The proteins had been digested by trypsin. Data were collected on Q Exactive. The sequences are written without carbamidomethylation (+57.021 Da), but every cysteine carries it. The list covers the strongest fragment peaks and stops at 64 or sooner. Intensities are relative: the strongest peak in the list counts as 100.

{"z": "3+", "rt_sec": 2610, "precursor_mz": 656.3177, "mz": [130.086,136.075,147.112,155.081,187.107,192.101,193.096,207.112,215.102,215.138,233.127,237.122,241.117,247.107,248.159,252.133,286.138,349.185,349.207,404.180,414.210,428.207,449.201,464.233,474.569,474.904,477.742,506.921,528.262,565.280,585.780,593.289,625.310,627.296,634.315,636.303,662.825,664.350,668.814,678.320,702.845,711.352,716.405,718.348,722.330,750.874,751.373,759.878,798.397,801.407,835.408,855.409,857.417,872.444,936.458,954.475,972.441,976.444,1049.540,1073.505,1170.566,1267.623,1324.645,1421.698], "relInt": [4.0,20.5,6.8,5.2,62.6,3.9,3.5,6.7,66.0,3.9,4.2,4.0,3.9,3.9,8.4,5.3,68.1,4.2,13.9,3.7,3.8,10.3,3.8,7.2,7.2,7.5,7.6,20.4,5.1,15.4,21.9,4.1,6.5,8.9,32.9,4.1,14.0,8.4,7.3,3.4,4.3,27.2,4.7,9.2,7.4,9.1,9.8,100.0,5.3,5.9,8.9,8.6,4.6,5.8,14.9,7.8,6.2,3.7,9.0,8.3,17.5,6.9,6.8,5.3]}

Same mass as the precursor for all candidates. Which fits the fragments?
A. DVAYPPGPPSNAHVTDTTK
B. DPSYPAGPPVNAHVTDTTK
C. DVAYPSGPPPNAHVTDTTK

A, which is DVAYPPGPPSNAHVTDTTK.

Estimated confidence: 90%
Ion assignments: 130.086 [y1-NH3+], 136.075 [immonium Y], 147.112 [y1+], 155.081 [internal PG], 187.107 [a2+], 215.102 [b2+], 248.159 [y2+], 252.133 [internal PPG], 286.138 [b3+], 349.185 [internal PPGP], 349.207 [y3+], 428.207 [y8-NH3++], 449.201 [b4+], 464.233 [y4+], 528.262 [y10-H2O++], 565.280 [y5+], 634.315 [y12++], 662.825 [y13++], 664.350 [y6+], 702.845 [y14-NH3++], 711.352 [y14++], 750.874 [y15-H2O++], 751.373 [y15-H2O++ iso1], 759.878 [y15++], 801.407 [y7+], 855.409 [y8-NH3+], 872.444 [y8+], 1170.566 [y11+], 1267.623 [y12+], 1324.645 [y13+], 1421.698 [y14+]